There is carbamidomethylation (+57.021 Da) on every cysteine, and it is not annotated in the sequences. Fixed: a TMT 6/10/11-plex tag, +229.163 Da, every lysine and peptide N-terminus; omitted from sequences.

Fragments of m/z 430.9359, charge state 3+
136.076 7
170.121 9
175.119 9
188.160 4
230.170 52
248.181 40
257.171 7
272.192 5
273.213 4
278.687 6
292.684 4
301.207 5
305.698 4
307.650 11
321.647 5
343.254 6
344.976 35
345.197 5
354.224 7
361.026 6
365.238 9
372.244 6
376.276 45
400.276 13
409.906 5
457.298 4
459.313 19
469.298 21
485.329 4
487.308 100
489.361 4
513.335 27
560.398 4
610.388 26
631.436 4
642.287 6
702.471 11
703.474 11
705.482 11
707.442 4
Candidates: {"LGSPPPHK": 0.99}
Mods: only the fixed ones | Molecular formula: C54[13C]8H101N13[15N]2O14 | Mass error: -0.2 ppm | Bond coverage: 7 of 7 | Protein match: Switch-associated protein 70 (SWAP70, Q9UH65) | Location: 310-317 | Protein's organism: Homo sapiens | Order taken from the database: none
Identified fragments: 376.28 y1; 513.34 y2; 257.17 y2²⁺; 610.39 y3; 305.70 y3²⁺; 707.44 y4; 354.22 y4²⁺; 343.25 b1; 400.28 b2; 487.31 b3; 469.30 b3-H2O; 459.31 a3; 230.17 tag ion

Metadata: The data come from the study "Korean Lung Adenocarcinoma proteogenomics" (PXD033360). In terms of species, the sample is from Homo sapiens. Sample details: material: lung tissue; clinical group: never-smoker lung adenocarcinoma without EGFR or ALK alteration; extract: tryptic peptides, high-pH reversed-phase fraction, global proteome; fraction: 15. Digestion: trypsin. Instrument = Q Exactive; fragmentation = HCD.